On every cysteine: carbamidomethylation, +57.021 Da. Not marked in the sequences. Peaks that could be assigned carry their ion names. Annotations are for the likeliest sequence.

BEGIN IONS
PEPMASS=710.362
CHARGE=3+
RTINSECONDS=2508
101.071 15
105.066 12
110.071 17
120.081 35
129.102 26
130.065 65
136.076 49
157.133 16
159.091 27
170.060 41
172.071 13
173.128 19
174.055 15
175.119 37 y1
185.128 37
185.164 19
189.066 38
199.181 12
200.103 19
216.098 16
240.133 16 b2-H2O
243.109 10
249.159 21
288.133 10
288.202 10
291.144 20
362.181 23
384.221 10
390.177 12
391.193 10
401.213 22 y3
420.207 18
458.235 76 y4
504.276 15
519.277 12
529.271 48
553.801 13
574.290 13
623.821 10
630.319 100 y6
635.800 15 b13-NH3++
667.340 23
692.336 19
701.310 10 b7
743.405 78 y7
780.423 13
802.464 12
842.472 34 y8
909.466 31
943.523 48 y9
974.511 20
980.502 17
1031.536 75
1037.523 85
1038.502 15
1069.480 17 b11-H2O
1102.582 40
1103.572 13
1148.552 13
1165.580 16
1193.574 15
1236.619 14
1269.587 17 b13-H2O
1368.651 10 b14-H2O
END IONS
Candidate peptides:
* EKEAADGIEGSVTVLTAGPER - strong
PTMs: none
Molecular formula: C89H149N25O35
Theoretical neutral mass: 2128.0648 Da
Backbone bonds with an ion: 8 of 20
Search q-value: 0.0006
Protein: Electron transfer flavoprotein subunit beta (etfB, P9WNG7)
Protein's organism: Mycobacterium tuberculosis
Precursor neutral mass: 2128.064 Da
Order taken from the database: E1-G7, I8-V12, T16-A17, P19-E20

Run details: Species listed for the study: Homo sapiens and Mycobacterium tuberculosis H37Rv. Sample details: material: exhaled breath condensate; extract: total protein, trypsin digest. For digestion, trypsin was used. Acquired on Q Exactive HF-X.